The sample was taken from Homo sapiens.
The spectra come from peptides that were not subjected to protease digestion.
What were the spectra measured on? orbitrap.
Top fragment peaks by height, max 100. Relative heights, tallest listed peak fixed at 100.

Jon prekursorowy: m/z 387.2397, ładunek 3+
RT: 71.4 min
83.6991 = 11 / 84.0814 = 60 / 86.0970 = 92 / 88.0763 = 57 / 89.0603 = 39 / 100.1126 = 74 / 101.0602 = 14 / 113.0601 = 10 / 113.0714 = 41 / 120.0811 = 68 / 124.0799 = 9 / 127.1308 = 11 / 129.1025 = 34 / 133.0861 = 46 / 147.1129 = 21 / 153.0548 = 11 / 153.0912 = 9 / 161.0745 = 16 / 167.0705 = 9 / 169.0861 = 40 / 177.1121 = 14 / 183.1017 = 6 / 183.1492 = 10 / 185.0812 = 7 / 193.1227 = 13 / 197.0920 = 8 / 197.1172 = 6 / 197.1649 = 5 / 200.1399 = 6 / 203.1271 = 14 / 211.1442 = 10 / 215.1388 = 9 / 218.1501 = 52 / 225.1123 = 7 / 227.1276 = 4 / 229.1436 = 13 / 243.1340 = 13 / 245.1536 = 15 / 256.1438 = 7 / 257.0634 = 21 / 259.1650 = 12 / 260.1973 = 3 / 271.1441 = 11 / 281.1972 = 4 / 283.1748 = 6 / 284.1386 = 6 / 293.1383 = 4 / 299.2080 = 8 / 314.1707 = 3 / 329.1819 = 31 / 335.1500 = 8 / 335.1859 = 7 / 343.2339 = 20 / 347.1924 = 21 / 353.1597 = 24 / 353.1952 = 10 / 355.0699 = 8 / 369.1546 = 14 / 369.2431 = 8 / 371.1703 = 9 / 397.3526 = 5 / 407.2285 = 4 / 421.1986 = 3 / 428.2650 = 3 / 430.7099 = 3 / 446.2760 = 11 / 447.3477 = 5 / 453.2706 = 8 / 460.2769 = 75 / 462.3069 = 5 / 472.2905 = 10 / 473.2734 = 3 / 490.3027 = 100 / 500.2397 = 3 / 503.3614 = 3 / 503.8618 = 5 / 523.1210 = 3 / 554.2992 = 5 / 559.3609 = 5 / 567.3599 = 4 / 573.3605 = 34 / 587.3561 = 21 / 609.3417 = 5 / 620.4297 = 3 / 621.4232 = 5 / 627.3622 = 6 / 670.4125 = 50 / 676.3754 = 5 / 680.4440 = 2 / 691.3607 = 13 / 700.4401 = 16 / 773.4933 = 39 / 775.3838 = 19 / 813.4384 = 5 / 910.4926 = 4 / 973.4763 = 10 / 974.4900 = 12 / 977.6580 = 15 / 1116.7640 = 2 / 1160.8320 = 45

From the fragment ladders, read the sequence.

In neutral form, the 3+ precursor at m/z 387.2397 has a mass of 1158.697 Da.

The y ions, taken from the C-terminus, build up from water plus a proton (19.018):
y1 147.1129: +128.0951 = K
y2 218.1501: +71.0372 = A
y3 347.1924: +129.0423 = E
y4 460.2769: +113.0845 = L/I
y5 573.3605: +113.0836 = L/I
y6 670.4125: +97.0520 = P
The whole peptide (MH+) lies 489.29 above the last y ion, matching a stretch that the mass alone does not identify

b ions, from the N-terminus, starting at a proton (1.007):
b? 343.2339: +342.2266 = a stretch that the mass alone does not identify
b? 490.3027: +147.0688 = F
b? 587.3561: +97.0534 = P
b? 700.4401: +113.0840 = L/I

The steps fix [gap 342.2266]FPLLEAK, where a mass stands for residues that they leave open. I and L are not distinguished.

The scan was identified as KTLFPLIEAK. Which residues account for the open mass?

342.2266: KTL, 342.227 by calculation
Its calculated mass is 1158.701 Da, and the precursor gives 1158.697.

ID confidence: confident, 99%
Interpreted peaks: imm K-NH3 (84.0814); imm L/I (86.0970); imm F (120.0811); y1-H2O (129.1025); y1 (147.1129); y2-H2O (200.1399); y2 (218.1501); int(IEA) (314.1707); y3-H2O (329.1819); b3 (343.2339); y3 (347.1924); int(PLIE) (453.2706); y4 (460.2769); a4 (462.3069); b4-H2O (472.2905); b4-NH3 (473.2734); b4 (490.3027); a5 (559.3609); y5 (573.3605); b5 (587.3561); y6 (670.4125); b6 (700.4401)